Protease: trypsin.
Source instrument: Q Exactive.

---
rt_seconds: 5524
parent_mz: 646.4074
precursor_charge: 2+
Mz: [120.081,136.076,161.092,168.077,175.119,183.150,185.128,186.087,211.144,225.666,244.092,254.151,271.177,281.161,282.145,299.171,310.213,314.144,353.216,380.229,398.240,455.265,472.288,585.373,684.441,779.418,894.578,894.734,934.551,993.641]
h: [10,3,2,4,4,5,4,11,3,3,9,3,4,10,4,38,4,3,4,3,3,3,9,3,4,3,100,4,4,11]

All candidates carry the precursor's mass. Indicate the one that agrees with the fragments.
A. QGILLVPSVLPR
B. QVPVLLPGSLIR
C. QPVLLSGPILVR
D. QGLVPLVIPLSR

Option D: QGLVPLVIPLSR. Count of matched b and y ions: 4 for A, 1 for B, 1 for C and 9 for D.

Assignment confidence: 0.99
Peak annotations: {"175.119": "y1", "472.288": "y4", "585.373": "y5", "684.441": "y6", "894.578": "y8", "993.641": "y9", "186.087": "b2", "299.171": "b3", "398.240": "b4", "455.265": "y4-NH3", "168.077": "b2-H2O", "281.161": "b3-H2O", "282.145": "b3-NH3", "380.229": "b4-H2O", "271.177": "a3", "183.150": "int PL-CO", "211.144": "int PL", "310.213": "int LVP"}